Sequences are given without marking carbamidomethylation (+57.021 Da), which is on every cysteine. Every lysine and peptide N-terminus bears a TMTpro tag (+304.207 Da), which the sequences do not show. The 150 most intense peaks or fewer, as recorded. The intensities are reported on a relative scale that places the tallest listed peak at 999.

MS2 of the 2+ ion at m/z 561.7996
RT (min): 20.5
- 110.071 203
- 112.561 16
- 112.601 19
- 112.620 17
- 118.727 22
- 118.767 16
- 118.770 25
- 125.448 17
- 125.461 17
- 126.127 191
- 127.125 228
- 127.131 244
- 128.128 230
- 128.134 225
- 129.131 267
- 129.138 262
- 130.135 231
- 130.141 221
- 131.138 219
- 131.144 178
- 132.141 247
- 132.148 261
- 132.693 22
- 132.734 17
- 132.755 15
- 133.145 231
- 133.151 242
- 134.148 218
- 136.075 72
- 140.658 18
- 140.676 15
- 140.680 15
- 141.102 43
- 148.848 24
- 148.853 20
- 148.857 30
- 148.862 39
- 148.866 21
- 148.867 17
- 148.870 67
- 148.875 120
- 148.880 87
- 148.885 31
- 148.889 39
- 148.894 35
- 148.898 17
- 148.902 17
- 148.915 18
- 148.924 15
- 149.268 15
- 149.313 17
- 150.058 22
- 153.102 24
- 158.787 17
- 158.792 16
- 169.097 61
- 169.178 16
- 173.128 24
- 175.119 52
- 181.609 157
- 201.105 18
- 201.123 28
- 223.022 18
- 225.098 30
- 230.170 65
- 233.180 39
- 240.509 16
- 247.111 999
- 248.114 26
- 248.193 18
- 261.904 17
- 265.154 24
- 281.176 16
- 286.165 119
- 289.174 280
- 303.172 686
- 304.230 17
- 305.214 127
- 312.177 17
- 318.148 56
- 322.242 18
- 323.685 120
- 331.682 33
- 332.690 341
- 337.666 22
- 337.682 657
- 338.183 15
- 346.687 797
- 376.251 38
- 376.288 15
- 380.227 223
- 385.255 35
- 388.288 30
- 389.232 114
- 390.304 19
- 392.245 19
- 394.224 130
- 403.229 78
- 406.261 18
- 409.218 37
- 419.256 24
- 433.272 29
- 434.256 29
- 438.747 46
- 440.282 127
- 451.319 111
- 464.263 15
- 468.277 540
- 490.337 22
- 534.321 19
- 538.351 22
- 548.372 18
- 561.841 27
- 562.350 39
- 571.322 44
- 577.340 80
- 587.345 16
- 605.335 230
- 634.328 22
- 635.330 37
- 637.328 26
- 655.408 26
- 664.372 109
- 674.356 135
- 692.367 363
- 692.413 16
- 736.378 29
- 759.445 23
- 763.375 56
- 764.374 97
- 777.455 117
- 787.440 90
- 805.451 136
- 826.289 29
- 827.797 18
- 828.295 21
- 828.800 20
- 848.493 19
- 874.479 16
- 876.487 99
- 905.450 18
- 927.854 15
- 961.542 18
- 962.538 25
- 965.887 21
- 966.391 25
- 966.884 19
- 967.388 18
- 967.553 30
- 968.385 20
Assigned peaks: 110.071 = imm H | 126.127 = reporter ion | 127.125 = reporter ion | 127.131 = reporter ion | 128.128 = reporter ion | 128.134 = reporter ion | 129.131 = reporter ion | 129.138 = reporter ion | 130.135 = reporter ion | 130.141 = reporter ion | 131.138 = reporter ion | 131.144 = reporter ion | 132.141 = reporter ion | 132.148 = reporter ion | 133.145 = reporter ion | 133.151 = reporter ion | 134.148 = reporter ion | 136.075 = imm Y | 150.058 = y1 | 247.111 = y2 | 248.114 = y2 isotope | 305.214 = whole tag | 318.148 = y3 | 338.183 = int(HSL) | 394.224 = b4-H2O++ | 403.229 = b4++ | 409.218 = int(HSLA) | 438.747 = b5++ | 440.282 = a1 | 468.277 = b1 | 577.340 = a2 | 605.335 = b2 | 664.372 = a3 | 674.356 = b3-H2O | 692.367 = b3 | 777.455 = a4 | 787.440 = b4-H2O | 805.451 = b4 | 848.493 = a5 | 876.487 = b5
First choice: YHSLAPM (prob. 98%)
Mods: only the fixed ones; Precursor error: -1.6 ppm; Share of listed intensity explained: 55%; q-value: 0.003; Precursor neutral mass: 1121.585 Da

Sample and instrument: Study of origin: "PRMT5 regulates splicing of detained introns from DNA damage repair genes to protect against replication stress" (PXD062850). Organism(s): Homo sapiens. Conditions of this sample: material: Merkel cell carcinoma cells. Digestion enzyme: trypsin. Instrument: Orbitrap Eclipse; fragmentation: HCD.